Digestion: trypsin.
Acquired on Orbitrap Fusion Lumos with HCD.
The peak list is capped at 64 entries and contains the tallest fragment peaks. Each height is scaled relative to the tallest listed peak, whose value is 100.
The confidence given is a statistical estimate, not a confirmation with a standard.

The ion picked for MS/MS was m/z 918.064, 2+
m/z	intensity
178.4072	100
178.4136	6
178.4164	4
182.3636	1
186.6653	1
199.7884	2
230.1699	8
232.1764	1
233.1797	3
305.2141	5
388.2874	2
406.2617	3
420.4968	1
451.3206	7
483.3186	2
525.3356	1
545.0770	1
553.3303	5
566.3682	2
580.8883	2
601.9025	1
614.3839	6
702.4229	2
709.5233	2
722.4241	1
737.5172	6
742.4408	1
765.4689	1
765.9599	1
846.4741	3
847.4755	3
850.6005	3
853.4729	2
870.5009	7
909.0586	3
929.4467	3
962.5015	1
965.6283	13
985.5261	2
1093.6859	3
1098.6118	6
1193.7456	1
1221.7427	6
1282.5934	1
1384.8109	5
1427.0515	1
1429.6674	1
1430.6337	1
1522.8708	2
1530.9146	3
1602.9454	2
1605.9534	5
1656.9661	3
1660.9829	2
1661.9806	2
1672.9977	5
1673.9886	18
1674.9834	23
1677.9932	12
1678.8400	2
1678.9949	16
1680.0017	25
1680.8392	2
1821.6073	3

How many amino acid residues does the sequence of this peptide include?
The peptide is 7 residues long.

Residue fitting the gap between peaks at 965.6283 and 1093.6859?
A gap of 128.0576 fits glutamine (Q), residue mass 128.0586.

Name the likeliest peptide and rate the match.
[TMTpro]-K[TMTpro]LDQQYK[TMTpro] (99%)

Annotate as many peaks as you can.
305.2141 is cleaved tag, 451.3206 is y1, 614.3839 is y2, 709.5233 is a1, 737.5172 is b1, 742.4408 is y3, 850.6005 is b2, 853.4729 is y4-NH3, 870.5009 is y4, 909.0586 is parent-H2O++, 965.6283 is b3, 985.5261 is y5, 1093.6859 is b4, 1098.6118 is y6, 1193.7456 is a5, 1221.7427 is b5, 1384.8109 is b6

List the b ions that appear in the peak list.
b1, b2, b3, b4, b5 and b6.

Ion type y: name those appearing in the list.
y1, y2, y3, y4, y5 and y6.